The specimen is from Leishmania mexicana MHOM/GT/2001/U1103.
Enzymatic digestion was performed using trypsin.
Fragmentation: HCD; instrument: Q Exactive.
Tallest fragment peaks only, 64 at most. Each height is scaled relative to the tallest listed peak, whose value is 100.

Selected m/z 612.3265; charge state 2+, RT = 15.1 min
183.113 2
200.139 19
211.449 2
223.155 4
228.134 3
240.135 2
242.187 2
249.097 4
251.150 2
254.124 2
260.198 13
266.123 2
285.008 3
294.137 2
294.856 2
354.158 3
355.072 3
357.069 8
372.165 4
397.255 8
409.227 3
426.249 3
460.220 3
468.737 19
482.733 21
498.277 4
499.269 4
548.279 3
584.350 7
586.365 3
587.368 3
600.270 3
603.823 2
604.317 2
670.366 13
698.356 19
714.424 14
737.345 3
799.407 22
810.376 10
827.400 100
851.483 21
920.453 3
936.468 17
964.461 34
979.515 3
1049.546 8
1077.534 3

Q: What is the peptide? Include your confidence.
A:
  NINRAEEHLK: very high, 99%

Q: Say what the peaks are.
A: 200.139 a2, 223.155 internal HL-CO, 228.134 b2, 242.187 y2-H2O, 251.150 internal HL, 260.198 y2, 397.255 y3, 482.733 b8²⁺, 498.277 b4, 670.366 a6, 698.356 b6, 799.407 a7, 810.376 b7-NH3, 827.400 b7, 936.468 a8, 964.461 b8, 1049.546 a9, 1077.534 b9